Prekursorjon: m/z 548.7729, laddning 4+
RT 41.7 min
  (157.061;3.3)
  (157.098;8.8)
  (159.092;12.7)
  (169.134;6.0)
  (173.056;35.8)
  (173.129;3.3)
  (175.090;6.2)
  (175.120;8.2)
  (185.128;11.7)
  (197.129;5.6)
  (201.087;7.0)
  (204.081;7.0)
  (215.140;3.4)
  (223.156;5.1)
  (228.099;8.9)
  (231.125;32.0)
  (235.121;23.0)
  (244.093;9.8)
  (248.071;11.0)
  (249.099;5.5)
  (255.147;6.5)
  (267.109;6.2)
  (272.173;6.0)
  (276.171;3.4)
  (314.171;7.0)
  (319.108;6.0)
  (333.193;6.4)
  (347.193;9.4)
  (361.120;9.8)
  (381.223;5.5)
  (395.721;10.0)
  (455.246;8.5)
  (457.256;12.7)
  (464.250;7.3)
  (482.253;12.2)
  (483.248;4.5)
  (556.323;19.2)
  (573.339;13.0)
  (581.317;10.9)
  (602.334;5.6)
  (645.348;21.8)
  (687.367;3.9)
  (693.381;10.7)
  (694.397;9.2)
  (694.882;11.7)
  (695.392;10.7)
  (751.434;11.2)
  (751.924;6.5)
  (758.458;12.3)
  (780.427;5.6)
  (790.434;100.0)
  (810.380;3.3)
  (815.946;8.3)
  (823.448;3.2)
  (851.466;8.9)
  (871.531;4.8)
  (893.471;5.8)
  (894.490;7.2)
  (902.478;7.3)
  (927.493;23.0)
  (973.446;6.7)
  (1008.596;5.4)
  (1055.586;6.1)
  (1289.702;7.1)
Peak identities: y1 = 175.12 | y2 = 272.17 | y4 = 457.26 | y5 = 556.32 | y6 = 693.38 | y6(2+) = 347.19 | y7 = 790.43 | y7(2+) = 395.72 | y8 = 927.49 | y8(2+) = 464.25 | y9 = 1055.59 | y11 = 1289.70 | y11(2+) = 645.35 | y12(2+) = 694.88 | y14(2+) = 815.95 | y15(2+) = 851.47 | b2 = 173.06 | b3 = 244.09 | y2-17 = 255.15 | int. AE = 201.09 | int. HP = 235.12 | int. SC(+57.02) = 248.07 | int. FK = 276.17 | int. AEL = 314.17 | int. ASC(+57.02) = 319.11 | int. C(+57.02)AE = 361.12
Leading candidate: DGASC(+57.02)AELVSFKHPHVANPR (0.99)
Formula: C94H146N30O29S; Theoretical neutral mass: 2191.0593 Da; Mass error: +1.5 ppm; Share of listed intensity explained: 57%; Organism: Homo sapiens

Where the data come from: The sample under study is from Homo sapiens. The peptides result from digestion with trypsin. The fragments were produced by HCD.